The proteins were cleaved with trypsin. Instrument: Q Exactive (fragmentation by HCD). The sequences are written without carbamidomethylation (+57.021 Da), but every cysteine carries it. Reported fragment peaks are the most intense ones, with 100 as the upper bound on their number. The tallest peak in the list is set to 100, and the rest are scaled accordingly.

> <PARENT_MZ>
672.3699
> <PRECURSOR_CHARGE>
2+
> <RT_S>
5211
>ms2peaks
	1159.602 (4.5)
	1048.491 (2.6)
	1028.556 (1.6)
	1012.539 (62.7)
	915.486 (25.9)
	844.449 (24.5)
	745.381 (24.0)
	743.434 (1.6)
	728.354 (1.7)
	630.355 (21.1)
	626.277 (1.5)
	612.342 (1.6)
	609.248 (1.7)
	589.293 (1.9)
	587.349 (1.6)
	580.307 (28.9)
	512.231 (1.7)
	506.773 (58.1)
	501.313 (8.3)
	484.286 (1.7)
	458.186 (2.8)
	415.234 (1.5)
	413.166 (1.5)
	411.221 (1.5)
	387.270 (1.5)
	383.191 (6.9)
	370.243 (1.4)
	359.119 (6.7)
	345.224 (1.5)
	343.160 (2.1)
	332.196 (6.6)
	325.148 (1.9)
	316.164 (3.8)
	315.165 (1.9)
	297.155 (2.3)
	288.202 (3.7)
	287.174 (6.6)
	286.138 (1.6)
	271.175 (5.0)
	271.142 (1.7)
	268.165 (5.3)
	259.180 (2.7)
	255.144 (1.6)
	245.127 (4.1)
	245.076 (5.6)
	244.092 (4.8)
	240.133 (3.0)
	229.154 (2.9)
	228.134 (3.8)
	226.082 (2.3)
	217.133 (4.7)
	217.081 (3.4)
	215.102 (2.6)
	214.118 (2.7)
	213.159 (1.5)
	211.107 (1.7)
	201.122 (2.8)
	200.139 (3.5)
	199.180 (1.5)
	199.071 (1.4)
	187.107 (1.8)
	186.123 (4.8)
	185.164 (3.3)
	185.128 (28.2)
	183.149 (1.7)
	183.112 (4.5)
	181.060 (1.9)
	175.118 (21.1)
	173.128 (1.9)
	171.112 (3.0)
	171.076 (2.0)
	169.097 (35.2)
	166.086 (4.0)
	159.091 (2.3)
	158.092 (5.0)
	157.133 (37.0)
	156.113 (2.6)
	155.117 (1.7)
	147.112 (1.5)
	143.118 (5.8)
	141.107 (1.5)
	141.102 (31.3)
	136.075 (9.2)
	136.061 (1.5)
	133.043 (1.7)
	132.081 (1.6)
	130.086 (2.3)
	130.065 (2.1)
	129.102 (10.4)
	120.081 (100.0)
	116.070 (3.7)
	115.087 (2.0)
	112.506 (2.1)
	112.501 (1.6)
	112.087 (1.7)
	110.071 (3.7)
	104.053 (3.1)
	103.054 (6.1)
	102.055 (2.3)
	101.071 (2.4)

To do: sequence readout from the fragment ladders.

Charge 2+ and m/z 672.3699 put the neutral mass of the precursor at 1342.725 Da.

From a start of water plus a proton (19.018), the y ions read from the C-terminal end:
y1 175.118: +156.100 = R
y2 288.202: +113.084 = L/I
y3 387.270: +99.068 = V
y4 501.313: +114.043 = N
y5 630.355: +129.042 = E
y6 745.381: +115.026 = D
y7 844.449: +99.068 = V
y8 915.486: +71.037 = A
y9 1012.539: +97.053 = P
y10 1159.602: +147.063 = F
From the last y ion to the intact peptide (MH+): 184.13 = a gap that fits A + L/I (order open)

b fragments, read from the N-terminus, starting with one proton (1.007):
b2 185.128: +184.121 = a gap that fits A + L/I (order open)
b3 332.196: +147.068 = F

Reading, N- to C-terminus: [184.121]FPAVDENVLR (unresolved stretches are given as masses). I and L are not distinguished.

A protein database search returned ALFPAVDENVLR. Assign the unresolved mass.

The gap of 184.121 is AL, calculated 184.121.
Peptide mass: 1342.725 Da (calculated).

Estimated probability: 99%
Marked peaks:
mz,ion
175.118,y1
288.202,y2
387.270,y3
501.313,y4
630.355,y5
745.381,y6
844.449,y7
915.486,y8
1012.539,y9
506.773,y9²⁺
1159.602,y10
580.307,y10²⁺
185.128,b2
332.196,b3
158.092,y1-NH3
271.175,y2-NH3
370.243,y3-NH3
484.286,y4-NH3
612.342,y5-H2O
728.354,y6-NH3
157.133,a2
141.102,int PA-CO
143.118,int AV-CO
169.097,int PA
171.112,int AV
185.164,int VL-CO
186.123,int NV-CO
187.107,int VD-CO
213.159,int VL
214.118,int NV
215.102,int VD
217.081,int DE-CO
217.133,int FP-CO
226.082,int EN-H2O
244.092,int EN
245.076,int DE
245.127,int FP
268.165,int PAV
286.138,int AVD
316.164,int FPA
325.148,int ENV-H2O
343.160,int ENV
359.119,int DEN
383.191,int PAVD
415.234,int FPAV
458.186,int VDEN
512.231,int PAVDE
626.277,int PAVDEN
102.055,immonium E
112.087,immonium R-NH3
120.081,immonium F